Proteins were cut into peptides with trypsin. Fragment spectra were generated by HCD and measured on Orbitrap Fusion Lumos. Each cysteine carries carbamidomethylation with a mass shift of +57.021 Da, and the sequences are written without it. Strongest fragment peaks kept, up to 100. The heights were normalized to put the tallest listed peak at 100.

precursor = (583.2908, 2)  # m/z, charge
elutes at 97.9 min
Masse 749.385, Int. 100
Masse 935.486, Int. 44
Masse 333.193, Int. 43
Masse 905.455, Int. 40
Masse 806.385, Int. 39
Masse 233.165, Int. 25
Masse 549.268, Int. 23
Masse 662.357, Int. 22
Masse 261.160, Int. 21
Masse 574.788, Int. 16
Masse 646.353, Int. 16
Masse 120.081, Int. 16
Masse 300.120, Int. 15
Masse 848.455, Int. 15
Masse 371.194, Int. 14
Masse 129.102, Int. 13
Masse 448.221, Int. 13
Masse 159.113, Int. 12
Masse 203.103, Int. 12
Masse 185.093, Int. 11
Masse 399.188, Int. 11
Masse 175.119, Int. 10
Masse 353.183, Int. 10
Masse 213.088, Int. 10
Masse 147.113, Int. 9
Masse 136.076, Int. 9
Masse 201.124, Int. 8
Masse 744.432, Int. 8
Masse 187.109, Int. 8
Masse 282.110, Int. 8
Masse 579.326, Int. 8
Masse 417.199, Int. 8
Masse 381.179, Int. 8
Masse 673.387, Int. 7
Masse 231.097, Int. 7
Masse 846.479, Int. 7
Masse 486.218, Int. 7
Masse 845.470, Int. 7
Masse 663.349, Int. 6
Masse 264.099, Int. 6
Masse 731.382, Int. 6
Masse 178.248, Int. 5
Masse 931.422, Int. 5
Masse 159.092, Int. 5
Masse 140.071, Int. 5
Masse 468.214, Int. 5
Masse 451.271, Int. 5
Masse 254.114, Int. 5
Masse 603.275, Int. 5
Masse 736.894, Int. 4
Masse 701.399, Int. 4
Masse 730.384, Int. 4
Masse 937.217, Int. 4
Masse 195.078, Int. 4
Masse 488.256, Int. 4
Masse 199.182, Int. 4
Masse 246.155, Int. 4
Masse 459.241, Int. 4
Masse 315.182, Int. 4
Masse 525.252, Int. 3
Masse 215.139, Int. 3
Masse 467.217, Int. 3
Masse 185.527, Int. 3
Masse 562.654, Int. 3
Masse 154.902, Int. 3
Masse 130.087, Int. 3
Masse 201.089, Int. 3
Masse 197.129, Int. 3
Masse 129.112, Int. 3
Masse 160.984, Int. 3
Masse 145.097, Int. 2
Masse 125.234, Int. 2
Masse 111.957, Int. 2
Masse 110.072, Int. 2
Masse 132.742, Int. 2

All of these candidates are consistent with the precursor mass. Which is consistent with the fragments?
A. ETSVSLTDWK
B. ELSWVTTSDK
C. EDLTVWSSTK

ETSVSLTDWK, option A.

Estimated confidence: secure, 99%
Peak annotations: y1-H2O at 129.102 | y1-NH3 at 130.087 | y1 at 147.113 | immonium W at 159.092 | int SV-CO at 159.113 | int SV at 187.109 | int LT-H2O at 197.129 | int SL at 201.124 | a2 at 203.103 | b2-H2O at 213.088 | int LT at 215.139 | b2 at 231.097 | b3-H2O at 300.120 | y2-H2O at 315.182 | y2 at 333.193 | b4-H2O at 399.188 | b4 at 417.199 | y3 at 448.221 | y8-H2O^2 at 459.241 | b5-H2O at 486.218 | y4 at 549.268 | y5 at 662.357 | y6 at 749.385 | y7 at 848.455 | y8 at 935.486